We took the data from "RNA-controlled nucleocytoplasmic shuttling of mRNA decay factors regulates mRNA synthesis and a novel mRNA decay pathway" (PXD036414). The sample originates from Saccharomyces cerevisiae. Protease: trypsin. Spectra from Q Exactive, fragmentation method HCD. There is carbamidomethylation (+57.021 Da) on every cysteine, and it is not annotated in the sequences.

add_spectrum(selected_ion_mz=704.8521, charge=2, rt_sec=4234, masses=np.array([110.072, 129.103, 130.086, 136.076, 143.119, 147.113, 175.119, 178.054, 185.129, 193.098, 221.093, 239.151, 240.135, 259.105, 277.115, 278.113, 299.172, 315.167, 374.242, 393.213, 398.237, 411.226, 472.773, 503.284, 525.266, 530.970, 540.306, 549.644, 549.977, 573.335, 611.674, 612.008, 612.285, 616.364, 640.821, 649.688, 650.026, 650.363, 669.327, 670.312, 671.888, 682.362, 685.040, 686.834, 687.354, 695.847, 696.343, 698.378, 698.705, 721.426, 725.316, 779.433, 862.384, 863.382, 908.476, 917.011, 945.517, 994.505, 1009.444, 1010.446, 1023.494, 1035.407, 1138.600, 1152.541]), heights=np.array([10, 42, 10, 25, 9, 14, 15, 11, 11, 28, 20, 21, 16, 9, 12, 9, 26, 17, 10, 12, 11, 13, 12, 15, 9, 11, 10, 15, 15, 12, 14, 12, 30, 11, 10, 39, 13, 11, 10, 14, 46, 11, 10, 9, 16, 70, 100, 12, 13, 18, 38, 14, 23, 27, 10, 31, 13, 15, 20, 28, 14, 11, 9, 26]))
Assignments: 147.113: y1, 374.242: y3, 503.284: y4, 616.364: y5, 779.433: y6, 908.476: y7, 1023.494: y8, 1152.541: y9, 640.821: y10^2, 129.103: y1-18, 130.086: y1-17, 239.151: b2-18, 240.135: b2-17, 695.847: prec-18^2, 696.343: prec-17^2, 136.076: imm(Y)
Ranked matches:
1. QKEDEYIENLK | 99%
Modifications: none | Calculated monoisotopic mass: 1407.6882 Da | Mass error: +1.0 ppm | Intensity explained: 34% | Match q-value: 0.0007 | Measured neutral mass: 1407.690 Da | Order not shown by the fragments: N9-L10